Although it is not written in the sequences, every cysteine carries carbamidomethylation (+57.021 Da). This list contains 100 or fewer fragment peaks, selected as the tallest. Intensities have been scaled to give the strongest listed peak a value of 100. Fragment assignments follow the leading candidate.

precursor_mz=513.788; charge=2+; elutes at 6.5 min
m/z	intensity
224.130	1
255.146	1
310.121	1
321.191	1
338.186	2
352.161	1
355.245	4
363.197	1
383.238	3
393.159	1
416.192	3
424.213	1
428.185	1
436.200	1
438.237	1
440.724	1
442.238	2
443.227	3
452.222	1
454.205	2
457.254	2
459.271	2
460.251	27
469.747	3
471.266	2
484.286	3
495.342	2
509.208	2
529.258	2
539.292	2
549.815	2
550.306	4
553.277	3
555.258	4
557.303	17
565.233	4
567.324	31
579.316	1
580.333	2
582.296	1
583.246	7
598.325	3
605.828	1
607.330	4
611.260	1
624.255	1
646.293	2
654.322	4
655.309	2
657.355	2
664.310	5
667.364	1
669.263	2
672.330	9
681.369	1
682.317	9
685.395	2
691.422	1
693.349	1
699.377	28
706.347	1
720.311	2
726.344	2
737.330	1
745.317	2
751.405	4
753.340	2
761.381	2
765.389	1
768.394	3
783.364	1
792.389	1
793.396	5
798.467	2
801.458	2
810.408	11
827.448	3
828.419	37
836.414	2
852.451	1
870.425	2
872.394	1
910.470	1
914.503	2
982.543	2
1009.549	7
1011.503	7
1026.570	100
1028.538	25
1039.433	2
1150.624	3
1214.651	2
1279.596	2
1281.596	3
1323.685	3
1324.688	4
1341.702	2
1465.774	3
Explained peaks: precursor = 1026.570, y7 = 828.419, b5 = 567.324, y4 = 460.251, y7-H2O = 810.408, y6 = 672.330, b3 = 355.245, b7 = 751.405, y6-H2O = 654.322, y4-NH3 = 443.227, y6-NH3 = 655.309, y4-H2O = 442.238, b8 = 852.451, y8-NH3 = 910.470, y3 = 363.197
Proposed sequence: VVRPDPSTR
Posterior probability: 99%
Mods: none
Calculated mass: 1025.5618 Da
Share of listed intensity explained: 49%
Cleavages seen: 6 of 8
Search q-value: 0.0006
Protein: Rho GTPase-activating protein 23 (Arhgap23, Q69ZH9)
Precursor neutral mass: 1025.561 Da
Order not fixed by the main ion series: P4-D5

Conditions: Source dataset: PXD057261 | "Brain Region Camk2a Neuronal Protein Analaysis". Sample from Mus musculus. Conditions of this sample: extract: BONCAT-labelled protein enrichment (DBCO beads). Digestion: trypsin. Instrument | timsTOF Pro.